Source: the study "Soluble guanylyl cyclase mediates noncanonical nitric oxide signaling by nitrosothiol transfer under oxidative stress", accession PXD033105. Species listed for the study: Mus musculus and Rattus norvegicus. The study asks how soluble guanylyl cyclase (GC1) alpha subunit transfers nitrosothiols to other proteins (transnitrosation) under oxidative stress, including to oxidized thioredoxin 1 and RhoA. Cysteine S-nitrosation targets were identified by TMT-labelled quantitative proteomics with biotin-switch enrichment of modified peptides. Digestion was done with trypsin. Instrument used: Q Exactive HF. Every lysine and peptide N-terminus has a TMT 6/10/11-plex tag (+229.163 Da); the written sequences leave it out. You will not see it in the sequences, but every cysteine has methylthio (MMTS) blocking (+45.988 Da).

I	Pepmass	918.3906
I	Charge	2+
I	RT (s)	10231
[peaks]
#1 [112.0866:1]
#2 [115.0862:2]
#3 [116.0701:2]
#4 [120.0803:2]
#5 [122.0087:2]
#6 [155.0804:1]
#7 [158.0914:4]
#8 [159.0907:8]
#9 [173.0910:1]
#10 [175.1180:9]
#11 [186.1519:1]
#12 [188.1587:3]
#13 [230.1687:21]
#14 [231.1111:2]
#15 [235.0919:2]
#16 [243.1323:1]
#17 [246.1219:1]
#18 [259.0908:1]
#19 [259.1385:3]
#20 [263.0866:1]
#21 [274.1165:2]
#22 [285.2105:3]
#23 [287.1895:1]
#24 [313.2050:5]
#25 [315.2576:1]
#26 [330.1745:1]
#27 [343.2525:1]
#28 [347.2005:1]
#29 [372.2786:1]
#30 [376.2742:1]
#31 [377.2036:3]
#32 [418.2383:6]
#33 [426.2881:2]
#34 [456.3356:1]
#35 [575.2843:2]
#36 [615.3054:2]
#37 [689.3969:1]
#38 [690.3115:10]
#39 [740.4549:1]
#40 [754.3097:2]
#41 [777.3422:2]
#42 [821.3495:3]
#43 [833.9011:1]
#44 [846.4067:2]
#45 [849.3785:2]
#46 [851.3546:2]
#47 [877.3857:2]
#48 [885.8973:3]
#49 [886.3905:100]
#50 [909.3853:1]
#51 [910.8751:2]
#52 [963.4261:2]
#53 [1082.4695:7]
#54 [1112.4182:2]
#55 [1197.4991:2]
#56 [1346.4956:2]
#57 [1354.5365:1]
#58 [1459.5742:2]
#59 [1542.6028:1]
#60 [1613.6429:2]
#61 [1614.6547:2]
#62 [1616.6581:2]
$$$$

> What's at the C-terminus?
Arginine (R)

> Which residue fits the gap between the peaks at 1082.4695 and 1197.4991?
The distance between the peaks is 115.0296, which fits the residue mass of aspartate (D), 115.0269.

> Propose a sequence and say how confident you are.
M(ox)LCDSWCIEAATR
Posterior probability: 99%

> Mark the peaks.
175.12: y_1 +R, 347.20: y_3 +AT, 418.24: y_4 +A, 1082.47: y_9, 1197.50: y_10 +D, 1346.50: y_11 +C, 1459.57: y_12 +L, 377.20: b_1 +M(ox), 754.31: b_4 +LCD, 158.09: y_1-NH3, 259.14: y_2-NH3, 330.17: y_3-NH3, 426.29: b_2-CH4SO, 575.28: b_3-CH4SO, 690.31: b_4-CH4SO, 777.34: b_5-CH4SO, 963.43: b_6-CH4SO, 1112.42: b_7-CH4SO, 1354.54: b_9-CH4SO, 1542.60: b_11-H2O, 886.39: parent-CH4SO(2+), 909.39: parent-H2O(2+), 112.09: Imm-R-NH3, 159.09: Imm-W, 230.17: intact tag

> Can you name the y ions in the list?
y1, y3, y4, y9, y10, y11 and y12.